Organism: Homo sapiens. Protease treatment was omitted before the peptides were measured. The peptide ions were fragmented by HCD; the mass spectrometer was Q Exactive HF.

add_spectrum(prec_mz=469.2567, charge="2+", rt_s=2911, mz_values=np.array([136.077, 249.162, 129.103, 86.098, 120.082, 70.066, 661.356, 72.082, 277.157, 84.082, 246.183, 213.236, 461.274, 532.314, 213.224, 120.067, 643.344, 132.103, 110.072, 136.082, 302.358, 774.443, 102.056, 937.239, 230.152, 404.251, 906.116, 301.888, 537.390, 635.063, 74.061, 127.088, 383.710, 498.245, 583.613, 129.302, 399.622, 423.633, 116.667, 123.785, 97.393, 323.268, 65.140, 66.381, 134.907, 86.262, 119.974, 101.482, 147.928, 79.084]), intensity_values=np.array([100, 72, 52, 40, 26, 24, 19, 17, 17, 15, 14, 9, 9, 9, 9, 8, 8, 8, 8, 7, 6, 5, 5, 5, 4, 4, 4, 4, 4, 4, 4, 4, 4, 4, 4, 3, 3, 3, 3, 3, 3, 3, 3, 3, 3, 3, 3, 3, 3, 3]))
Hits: {"YLEAGGTKV": "99%"}
Modifications: none
Formula: C42H68N10O14
Error: +7.7 ppm
Intensity explained: 59%
Backbone bonds with an ion: 6 of 8
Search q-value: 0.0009
Protein: Exosome complex component MTR3 (EXOSC6, Q5RKV6)
Neutral mass: 936.499 Da
Peak annotations:
ion	m/z
Imm-Y	136.077
a2	249.162
Imm-L/I	86.098
y7	661.356
Imm-V	72.082
b2	277.157
Imm-K-17	84.082
y2	246.183
y5	461.274
y6	532.314
y7-18	643.344
y8	774.443
Imm-E	102.056
int. TK	230.152
y4	404.251
Imm-T	74.061